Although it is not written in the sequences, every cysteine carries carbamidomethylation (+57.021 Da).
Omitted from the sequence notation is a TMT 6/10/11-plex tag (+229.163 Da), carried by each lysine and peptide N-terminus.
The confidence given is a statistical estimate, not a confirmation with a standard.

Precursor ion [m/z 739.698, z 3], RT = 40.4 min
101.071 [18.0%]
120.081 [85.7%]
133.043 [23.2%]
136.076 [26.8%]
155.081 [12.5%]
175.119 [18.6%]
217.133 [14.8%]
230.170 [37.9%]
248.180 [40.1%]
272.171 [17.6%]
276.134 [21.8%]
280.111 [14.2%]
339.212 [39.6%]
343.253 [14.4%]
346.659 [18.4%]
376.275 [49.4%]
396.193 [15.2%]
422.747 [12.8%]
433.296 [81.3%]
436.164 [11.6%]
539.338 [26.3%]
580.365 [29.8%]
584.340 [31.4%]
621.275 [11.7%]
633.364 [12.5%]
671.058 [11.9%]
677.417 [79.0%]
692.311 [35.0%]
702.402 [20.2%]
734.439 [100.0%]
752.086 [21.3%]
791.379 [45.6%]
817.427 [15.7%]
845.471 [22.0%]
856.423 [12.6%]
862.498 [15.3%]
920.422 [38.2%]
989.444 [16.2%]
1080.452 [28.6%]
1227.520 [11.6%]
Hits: {"DM[Oxidation]EAVECFQQGPFGK": 0.99}
Mods: oxidation on M2 | Calculated monoisotopic mass: 2216.0648 Da | Matched intensity: 70% | Bonds covered: 12 of 14 | From protein: C4-dicarboxylate ABC transporter (DQK91_02275, A0A6P1ZQB6) | Residues: 114-128
Ion assignments:
101.07,imm. Q
120.08,imm. F
133.04,imm. C(cam)
155.08,int GP
230.17,cleaved tag
276.13,int FQ
339.21,y4++
376.28,y1
433.30,y2
436.16,int CFQ
580.37,y3
621.28,b3
677.42,y4
692.31,b4
734.44,y5
791.38,b5
845.47,y6-NH3
856.42,b6-CH4SO
862.50,y6
920.42,b6
1080.45,b7
1227.52,b8

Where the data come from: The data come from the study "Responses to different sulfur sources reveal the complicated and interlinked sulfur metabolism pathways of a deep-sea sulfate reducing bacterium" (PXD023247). The sample was sourced from Oceanidesulfovibrio marinus. Recorded for this sample: run type: fraction series; strain: CS1; material: cells. The digest was prepared with trypsin. MS/MS on Q Exactive Plus, fragmentation by HCD.